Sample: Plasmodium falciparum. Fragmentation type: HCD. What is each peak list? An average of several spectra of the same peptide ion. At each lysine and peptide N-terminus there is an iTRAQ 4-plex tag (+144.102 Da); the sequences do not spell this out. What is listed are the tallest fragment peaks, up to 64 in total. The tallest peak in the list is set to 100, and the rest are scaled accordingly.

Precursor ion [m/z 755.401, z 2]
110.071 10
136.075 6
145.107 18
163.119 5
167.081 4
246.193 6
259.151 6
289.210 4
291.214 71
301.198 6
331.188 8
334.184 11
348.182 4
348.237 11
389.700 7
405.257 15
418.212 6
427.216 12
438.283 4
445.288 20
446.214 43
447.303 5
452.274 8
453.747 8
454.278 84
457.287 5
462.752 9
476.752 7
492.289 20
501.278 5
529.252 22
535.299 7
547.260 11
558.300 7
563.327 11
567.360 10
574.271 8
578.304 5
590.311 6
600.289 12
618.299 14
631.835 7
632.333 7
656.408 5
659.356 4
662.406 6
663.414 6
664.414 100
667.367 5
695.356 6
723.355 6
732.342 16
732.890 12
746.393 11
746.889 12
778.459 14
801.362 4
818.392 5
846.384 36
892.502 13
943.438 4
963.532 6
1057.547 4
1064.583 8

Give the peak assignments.
664.414: y4 | 454.278: y2 | 291.214: y1 | 446.214: b2 | 846.384: b6 | 529.252: b3-H2O | 145.107: tag ion | 732.342: b5 | 778.459: y5 | 618.299: b4 | 892.502: y6 | 746.889: parent-NH3++ | 600.289: b4-H2O | 746.393: parent-H2O++ | 547.260: b3 | 567.360: y3 | 1064.583: y8 | 331.188: b1 | 136.075: imm Y | 963.532: y7 | 590.311: y9++ | 818.392: a6 | 943.438: b7

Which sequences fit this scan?
#1 WDTANNPLYK [high]

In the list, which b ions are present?
b1, b2, b3, b4, b5, b6 and b7.

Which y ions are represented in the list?
y1, y2, y3, y4, y5, y6, y7, y8 and y9.

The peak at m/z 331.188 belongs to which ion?
The ion at m/z 331.188 is b1, corresponding to the first residue (W), charge 1+.